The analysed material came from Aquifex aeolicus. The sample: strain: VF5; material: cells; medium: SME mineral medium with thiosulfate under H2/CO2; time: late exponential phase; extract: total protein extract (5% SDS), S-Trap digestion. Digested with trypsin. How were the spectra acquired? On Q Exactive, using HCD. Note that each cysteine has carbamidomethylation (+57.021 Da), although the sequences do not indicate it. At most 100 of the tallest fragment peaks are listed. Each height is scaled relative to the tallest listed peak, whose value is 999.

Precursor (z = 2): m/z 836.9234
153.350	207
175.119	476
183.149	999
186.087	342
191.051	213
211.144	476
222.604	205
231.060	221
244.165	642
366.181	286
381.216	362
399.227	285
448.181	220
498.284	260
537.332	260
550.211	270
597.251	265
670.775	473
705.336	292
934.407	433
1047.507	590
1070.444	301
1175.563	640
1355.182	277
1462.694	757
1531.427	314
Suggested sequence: PISTVQINDEETAQK
Est. probability: 0.90
PTMs: none | Formula: C70H117N19O28 | Calculated monoisotopic mass: 1671.8315 Da | Mass error: +0.4 ppm | Matched intensity: 51% | Precursor neutral mass: 1671.832 Da | Order not fixed by the main ion series: P1-I2, S3-T4, N8-D9, E10-K15
Peak assignments:
a2: 183.15
b2: 211.14
b4-H2O: 381.22
b4: 399.23
b5: 498.28
y6: 705.34
y8: 934.41
y9: 1047.51
y10: 1175.56
y13: 1462.69